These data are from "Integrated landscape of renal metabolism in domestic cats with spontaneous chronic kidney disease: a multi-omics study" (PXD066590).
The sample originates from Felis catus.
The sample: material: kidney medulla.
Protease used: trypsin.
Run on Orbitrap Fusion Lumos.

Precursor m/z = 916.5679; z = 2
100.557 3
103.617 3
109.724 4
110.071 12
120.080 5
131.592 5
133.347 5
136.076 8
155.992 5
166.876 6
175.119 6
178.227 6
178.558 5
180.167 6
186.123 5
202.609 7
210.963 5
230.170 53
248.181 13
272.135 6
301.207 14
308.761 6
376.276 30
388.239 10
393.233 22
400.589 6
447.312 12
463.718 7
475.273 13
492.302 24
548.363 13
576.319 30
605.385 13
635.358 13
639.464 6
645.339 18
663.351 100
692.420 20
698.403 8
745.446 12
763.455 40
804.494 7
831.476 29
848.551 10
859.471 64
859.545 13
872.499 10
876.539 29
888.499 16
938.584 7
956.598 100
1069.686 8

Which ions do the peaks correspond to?
y1 +K[+229.1629] 376.276
y2 +A 447.312
y3 +T 548.363
y6 +PTL 859.545
y7 +P 956.598
y8 +I 1069.686
b1 +[+229.1629]-Y 393.233
b2 +V 492.302
b3 +I 605.385
b4 +S 692.420
b5 +A 763.455
b6 +I 876.539
y7-H2O 938.584
b5-H2O 745.446
Imm-Y 136.076
whole tag 230.170

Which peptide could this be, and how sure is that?
* [+229.1629]-YVISAIPPTLTAK[+229.1629] (prob. 99%)

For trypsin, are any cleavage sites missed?
Zero missed sites.

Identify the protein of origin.
Amine oxidase (MAOA, A0ABI7VU70), residues 867 to 879.

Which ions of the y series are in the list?
y1, y2, y3, y6, y7 and y8.

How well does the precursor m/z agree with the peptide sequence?
The expected m/z is 916.5685, making the error -0.7 ppm.